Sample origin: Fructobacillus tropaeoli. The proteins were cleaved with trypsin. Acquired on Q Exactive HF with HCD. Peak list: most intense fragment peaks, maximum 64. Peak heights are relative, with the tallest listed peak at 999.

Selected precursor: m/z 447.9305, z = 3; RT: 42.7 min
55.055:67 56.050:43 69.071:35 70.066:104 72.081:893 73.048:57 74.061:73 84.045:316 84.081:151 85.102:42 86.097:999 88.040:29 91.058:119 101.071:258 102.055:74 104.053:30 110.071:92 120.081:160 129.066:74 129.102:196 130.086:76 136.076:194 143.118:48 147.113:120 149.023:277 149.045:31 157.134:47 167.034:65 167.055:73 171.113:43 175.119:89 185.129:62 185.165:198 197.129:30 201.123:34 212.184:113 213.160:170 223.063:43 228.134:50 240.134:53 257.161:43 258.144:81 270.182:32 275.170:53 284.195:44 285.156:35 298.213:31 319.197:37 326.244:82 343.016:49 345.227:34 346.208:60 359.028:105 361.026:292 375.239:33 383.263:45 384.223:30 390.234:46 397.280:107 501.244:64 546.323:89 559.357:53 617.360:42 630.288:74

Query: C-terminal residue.
K = lysine.

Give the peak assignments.
147.11 = y(1) +K; 74.06 = y(1)++; 275.17 = y(2) +Q; 346.21 = y(3) +A; 546.32 = y(5) +VT; 213.16 = b(2) +VL; 326.24 = b(3) +I; 397.28 = b(4) +A; 129.10 = y(1)-H2O; 130.09 = y(1)-NH3; 257.16 = y(2)-H2O; 258.14 = y(2)-NH3; 185.17 = a(2); 143.12 = internal-AV-CO; 157.13 = internal-IA-CO; 171.11 = internal-AV; 185.13 = internal-IA; 201.12 = internal-VT; 228.13 = internal-VQ; 284.20 = internal-IAV; 285.16 = internal-VQG; 298.21 = internal-LIA; 72.08 = immonium V; 84.05 = immonium Q-NH3; 84.08 = immonium K-NH3; 86.10 = immonium L/I; 88.04 = immonium D; 101.07 = immonium Q

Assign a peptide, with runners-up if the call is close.
VLIAVQGDVTAQK
Confidence: 99%
Also possible: -